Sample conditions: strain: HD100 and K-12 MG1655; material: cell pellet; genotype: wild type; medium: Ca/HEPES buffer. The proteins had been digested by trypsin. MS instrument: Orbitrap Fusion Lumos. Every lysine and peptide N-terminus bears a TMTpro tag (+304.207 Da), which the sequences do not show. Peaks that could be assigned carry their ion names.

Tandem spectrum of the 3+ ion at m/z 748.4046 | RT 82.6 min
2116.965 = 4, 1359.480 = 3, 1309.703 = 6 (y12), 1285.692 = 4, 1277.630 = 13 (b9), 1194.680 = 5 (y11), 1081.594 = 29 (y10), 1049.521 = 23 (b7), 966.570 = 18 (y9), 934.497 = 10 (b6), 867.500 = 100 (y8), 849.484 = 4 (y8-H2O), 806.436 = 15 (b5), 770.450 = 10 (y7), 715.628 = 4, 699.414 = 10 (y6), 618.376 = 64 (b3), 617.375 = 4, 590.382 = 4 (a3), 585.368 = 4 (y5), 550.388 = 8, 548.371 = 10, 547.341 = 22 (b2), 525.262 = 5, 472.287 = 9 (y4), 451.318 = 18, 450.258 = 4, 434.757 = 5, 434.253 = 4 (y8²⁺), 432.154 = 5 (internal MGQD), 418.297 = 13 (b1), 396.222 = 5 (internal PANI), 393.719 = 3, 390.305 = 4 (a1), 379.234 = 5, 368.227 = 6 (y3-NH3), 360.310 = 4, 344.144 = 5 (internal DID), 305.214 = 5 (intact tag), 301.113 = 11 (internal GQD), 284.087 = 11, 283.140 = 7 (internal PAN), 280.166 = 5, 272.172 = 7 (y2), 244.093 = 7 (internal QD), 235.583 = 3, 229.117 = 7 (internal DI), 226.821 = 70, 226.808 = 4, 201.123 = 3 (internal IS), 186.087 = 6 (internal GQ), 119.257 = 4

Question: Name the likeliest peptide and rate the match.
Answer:
  IEAMGQDIDVPANISLPR	0.99

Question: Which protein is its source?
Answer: Uncharacterized protein (Bd2683, Q6MJT5), residues 174 to 191.

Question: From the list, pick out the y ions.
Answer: y2, y4, y5, y6, y7, y8, y9, y10, y11 and y12.